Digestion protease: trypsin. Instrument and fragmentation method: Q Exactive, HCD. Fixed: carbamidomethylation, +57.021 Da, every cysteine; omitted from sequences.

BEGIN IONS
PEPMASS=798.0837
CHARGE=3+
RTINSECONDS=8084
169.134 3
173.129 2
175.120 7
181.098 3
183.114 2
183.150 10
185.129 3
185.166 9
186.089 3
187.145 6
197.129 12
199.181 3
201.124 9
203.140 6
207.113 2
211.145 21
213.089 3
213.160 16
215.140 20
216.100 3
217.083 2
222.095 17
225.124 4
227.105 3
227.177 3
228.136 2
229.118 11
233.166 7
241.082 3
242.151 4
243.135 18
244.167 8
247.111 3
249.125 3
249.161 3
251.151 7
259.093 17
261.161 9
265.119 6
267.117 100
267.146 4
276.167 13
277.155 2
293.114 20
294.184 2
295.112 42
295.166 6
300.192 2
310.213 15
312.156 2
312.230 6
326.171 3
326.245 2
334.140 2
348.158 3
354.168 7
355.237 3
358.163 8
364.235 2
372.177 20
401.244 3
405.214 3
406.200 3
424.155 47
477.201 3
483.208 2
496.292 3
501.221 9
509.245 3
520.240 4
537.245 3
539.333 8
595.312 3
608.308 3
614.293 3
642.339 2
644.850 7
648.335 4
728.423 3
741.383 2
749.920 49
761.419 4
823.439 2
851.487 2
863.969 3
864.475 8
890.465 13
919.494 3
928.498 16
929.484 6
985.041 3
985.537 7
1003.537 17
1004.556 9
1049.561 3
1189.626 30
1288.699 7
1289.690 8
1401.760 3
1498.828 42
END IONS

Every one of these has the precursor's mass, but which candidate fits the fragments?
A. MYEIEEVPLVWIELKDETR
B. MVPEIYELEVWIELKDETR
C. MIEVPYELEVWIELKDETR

A (MYEIEEVPLVWIELKDETR).

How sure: very strong, 99%
Matched peaks: 175.120 -> y1+; 276.167 -> y2+; 405.214 -> y3+; 520.240 -> y4+; 648.335 -> y5+; 761.419 -> y6+; 890.465 -> y7+; 1003.537 -> y8+; 1189.626 -> y9+; 595.312 -> y9++; 1288.699 -> y10+; 644.850 -> y10++; 1401.760 -> y11+; 1498.828 -> y12+; 749.920 -> y12++; 863.969 -> y14++; 928.498 -> y15++; 985.041 -> y16++; 1049.561 -> y17++; 295.112 -> b2+; 424.155 -> b3+; 537.245 -> b4+; 985.537 -> y8-H2O+; 919.494 -> y15-H2O++; 267.117 -> a2+; 509.245 -> a4+; 169.134 -> int VP-CO; 183.150 -> int PL-CO; 185.166 -> int LV-CO; 197.129 -> int VP; 201.124 -> int EV-CO; 211.145 -> int PL; 213.160 -> int LV; 215.140 -> int EI-CO; 225.124 -> int EI-H2O; 229.118 -> int EV; 241.082 -> int EE-H2O; 243.135 -> int EI; 259.093 -> int EE; 265.119 -> int YE-CO; 293.114 -> int YE; 310.213 -> int VPL; 326.171 -> int EVP; 354.168 -> int EIE-H2O; 358.163 -> int EEV; 372.177 -> int EIE; 406.200 -> int YEI; 496.292 -> int PLVW; 501.221 -> int EIEE